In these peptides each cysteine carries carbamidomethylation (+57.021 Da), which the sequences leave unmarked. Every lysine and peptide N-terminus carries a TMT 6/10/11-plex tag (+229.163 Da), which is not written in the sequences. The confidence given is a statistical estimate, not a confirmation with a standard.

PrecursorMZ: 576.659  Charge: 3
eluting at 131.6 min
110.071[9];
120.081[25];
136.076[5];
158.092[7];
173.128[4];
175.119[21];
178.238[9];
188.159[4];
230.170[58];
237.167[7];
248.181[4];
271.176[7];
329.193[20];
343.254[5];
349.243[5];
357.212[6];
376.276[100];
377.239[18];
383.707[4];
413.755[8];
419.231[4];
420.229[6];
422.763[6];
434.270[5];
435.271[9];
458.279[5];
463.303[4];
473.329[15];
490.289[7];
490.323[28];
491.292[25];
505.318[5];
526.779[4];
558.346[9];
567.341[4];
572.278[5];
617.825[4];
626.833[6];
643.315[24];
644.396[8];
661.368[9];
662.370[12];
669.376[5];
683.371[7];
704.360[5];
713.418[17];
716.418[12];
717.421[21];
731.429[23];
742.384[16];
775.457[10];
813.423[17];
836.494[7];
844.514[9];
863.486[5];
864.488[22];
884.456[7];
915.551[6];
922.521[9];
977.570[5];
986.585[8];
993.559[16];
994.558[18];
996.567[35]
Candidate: LFPGSLAAVAQDGPR
Probability: 0.99
Modified residues: only the fixed ones
Calculated mass: 1726.9569 Da
Bonds covered: 11 of 14
Protein: Nudix hydrolase domain-containing protein (NUDT14, A0ABI7X8C5)
Residues: 120-134
Assignments:
110.071[9] [?];
120.081[25] [imm. F];
136.076[5] [?];
158.092[7] [y1-NH3];
173.128[4] [?];
175.119[21] [y1];
178.238[9] [?];
188.159[4] [?];
230.170[58] [cleaved tag];
237.167[7] [?];
248.181[4] [?];
271.176[7] [?];
329.193[20] [y3];
343.254[5] [b1];
349.243[5] [?];
357.212[6] [?];
376.276[100] [?];
377.239[18] [?];
383.707[4] [?];
413.755[8] [?];
419.231[4] [?];
420.229[6] [?];
422.763[6] [?];
434.270[5] [?];
435.271[9] [?];
458.279[5] [?];
463.303[4] [?];
473.329[15] [?];
490.289[7] [?];
490.323[28] [b2];
491.292[25] [?];
505.318[5] [?];
526.779[4] [?];
558.346[9] [?];
567.341[4] [?];
572.278[5] [y5];
617.825[4] [?];
626.833[6] [?];
643.315[24] [y6];
644.396[8] [b4];
661.368[9] [?];
662.370[12] [?];
669.376[5] [?];
683.371[7] [?];
704.360[5] [?];
713.418[17] [b5-H2O];
716.418[12] [?];
717.421[21] [?];
731.429[23] [b5];
742.384[16] [y7];
775.457[10] [?];
813.423[17] [y8];
836.494[7] [?];
844.514[9] [b6];
863.486[5] [?];
864.488[22] [precursor++];
884.456[7] [y9];
915.551[6] [b7];
922.521[9] [?];
977.570[5] [?];
986.585[8] [b8];
993.559[16] [?];
994.558[18] [?];
996.567[35] [?]

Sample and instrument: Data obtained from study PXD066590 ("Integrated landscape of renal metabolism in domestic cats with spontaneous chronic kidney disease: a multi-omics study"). In terms of species, the sample is from Felis catus. Sample conditions: material: kidney medulla. The protease used was trypsin. For these measurements the instrument was Orbitrap Fusion Lumos.